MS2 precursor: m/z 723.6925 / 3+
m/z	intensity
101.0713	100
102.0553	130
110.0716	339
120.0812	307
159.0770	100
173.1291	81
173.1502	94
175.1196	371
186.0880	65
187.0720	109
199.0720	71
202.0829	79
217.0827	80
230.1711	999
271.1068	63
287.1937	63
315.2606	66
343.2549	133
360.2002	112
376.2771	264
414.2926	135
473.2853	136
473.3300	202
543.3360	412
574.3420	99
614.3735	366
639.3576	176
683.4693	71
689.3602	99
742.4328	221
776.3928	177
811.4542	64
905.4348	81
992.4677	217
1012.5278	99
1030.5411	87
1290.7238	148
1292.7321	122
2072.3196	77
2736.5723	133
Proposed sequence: (tmt)-LAEAQSNSFSESSELGQR (prob. 99%)
Mods: a TMT 6/10/11-plex tag on the N-terminus
Molecular formula: C87[13C]4H146N25[15N]O35
Precursor mass error: +0.4 ppm
Matched intensity: 68%
Backbone bonds with an ion: 13 of 17
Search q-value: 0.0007
From protein: Zinc finger matrin-type protein 3 (ZMAT3, Q9HA38)
Precursor neutral mass: 2168.056 Da
Residues the ladder does not order: S6-S8, S13-E14, G16-Q17
Explained peaks: 101.0713 = imm Q; 102.0553 = imm E; 120.0812 = imm F; 175.1196 = y1; 186.0880 = int GQ; 199.0720 = int SE-H2O; 202.0829 = int SN; 217.0827 = int SE; 230.1711 = intact tag; 315.2606 = a1; 343.2549 = b1; 360.2002 = y3; 414.2926 = b2; 473.2853 = y4; 543.3360 = b3; 614.3735 = b4; 689.3602 = y6; 742.4328 = b5; 776.3928 = y7; 811.4542 = b6-H2O; 905.4348 = y8; 992.4677 = y9; 1012.5278 = b8-H2O; 1030.5411 = b8

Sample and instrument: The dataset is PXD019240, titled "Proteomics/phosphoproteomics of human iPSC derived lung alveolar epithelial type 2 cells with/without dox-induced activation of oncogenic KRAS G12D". Organism: Homo sapiens. Conditions of this sample: strain: iPSC line with NKX2-1 GFP and SFTPC tdTomato reporters; material: iPSC-derived alveolar epithelial type 2 cells; genotype: doxycycline-inducible KRAS G12D in AAVS1; extract: whole proteome; tmt mix: doxycycline vs vehicle. The proteins were cleaved with trypsin. MS used: Q Exactive HF-X. The software merged each recognised isotope cluster into one peak at charge 1.